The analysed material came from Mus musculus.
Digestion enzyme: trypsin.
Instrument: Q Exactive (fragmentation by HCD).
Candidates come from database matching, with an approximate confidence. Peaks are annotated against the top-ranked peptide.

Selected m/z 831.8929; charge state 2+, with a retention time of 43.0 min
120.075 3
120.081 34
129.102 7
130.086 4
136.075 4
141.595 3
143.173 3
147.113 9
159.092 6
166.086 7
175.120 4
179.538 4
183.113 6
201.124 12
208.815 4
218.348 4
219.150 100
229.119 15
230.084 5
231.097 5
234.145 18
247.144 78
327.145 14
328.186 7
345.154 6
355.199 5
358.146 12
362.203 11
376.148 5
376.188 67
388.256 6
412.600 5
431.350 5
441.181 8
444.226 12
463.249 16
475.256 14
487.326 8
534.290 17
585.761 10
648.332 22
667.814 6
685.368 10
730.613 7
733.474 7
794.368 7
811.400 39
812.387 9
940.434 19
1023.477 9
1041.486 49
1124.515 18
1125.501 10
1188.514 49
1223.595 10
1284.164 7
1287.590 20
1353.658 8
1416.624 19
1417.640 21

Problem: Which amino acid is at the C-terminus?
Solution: Lysine (K).

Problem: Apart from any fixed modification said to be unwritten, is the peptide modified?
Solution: Yes, namely oxidation on M5.

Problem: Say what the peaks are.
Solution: 147.113 y1 +K | 234.145 y2 +S | 362.203 y3 +Q | 463.249 y4 +T | 534.290 y5 +A | 648.332 y6 +N | 811.400 y7 +Y | 940.434 y8 +E | 1041.486 y9 +T | 1188.514 y10 +M(ox) | 1287.590 y11 +V | 1416.624 y12 +E | 247.144 b2 +FV | 376.188 b3 +E | 475.256 b4 +V | 129.102 y1-H2O | 130.086 y1-NH3 | 794.368 y7-NH3 | 1023.477 y9-H2O | 1124.515 y10-CH4SO | 585.761 y10-H2O++ | 1223.595 y11-CH4SO | 219.150 a2 | 201.124 int(VE-CO) | 229.119 int(VE) | 231.097 int(TE) | 328.186 int(VEV) | 120.081 immonium F | 136.075 immonium Y

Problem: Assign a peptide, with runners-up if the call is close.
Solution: FVEVM(ox)TEYNATQSK (prob. 0.99)

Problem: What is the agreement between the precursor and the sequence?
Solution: The deviation from the calculated m/z of 831.8876 is +6.3 ppm.

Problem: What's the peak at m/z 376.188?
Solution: m/z 376.188 corresponds to b3, i.e. the first 3 residues (FVE), charge 1+.

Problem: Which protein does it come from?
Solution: Syntaxin-1B (Stx1b, P61264), residues 126 to 139.

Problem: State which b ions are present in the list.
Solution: b2, b3 and b4.